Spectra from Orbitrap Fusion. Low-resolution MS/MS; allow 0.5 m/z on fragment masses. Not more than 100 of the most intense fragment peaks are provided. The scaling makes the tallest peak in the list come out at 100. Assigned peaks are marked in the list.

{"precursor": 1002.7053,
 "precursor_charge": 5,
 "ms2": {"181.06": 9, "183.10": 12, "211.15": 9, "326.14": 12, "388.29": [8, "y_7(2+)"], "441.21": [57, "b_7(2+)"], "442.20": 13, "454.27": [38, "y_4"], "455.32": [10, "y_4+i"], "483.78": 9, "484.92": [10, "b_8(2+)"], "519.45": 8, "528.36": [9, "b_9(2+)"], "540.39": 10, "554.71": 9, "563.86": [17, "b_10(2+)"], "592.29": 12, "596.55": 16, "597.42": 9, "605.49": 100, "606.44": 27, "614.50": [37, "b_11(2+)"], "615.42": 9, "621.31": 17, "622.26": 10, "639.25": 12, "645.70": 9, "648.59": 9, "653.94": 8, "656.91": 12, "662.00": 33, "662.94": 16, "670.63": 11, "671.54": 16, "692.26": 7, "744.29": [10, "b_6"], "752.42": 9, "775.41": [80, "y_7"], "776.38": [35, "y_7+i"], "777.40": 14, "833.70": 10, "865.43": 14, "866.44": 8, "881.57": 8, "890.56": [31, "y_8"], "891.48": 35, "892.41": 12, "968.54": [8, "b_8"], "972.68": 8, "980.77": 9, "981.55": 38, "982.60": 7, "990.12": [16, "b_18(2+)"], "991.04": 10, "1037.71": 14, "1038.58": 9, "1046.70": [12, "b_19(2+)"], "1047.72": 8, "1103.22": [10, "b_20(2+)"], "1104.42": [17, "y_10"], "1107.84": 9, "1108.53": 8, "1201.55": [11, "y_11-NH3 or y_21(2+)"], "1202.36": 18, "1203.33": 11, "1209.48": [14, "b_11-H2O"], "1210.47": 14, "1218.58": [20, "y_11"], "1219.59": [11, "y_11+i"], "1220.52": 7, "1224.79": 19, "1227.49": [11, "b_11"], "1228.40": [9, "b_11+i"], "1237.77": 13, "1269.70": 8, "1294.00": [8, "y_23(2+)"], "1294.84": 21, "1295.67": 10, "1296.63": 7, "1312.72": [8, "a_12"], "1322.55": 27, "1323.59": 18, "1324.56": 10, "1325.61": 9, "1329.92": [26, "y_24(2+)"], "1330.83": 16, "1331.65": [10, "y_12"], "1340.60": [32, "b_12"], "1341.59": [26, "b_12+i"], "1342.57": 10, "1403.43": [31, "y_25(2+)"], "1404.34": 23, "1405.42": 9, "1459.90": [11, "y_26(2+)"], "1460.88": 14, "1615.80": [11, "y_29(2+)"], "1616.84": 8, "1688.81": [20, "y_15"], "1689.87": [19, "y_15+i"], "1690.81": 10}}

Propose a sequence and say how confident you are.
- NEHTYVHSSATIPLDDPTLLFANAGMNQFK[Label:13C(6)15N(2)]PIFLNTIDPSHPMAK[Label:13C(6)15N(2)] (firm)

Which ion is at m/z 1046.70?
What appears at m/z 1046.70 is b_19(2+), namely the first 19 residues (NEHTYVHSSATIPLDDPTL), charge 2+.

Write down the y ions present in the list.
y4, y7, y8, y10, y11, y12, y15, y23, y24, y25, y26 and y29.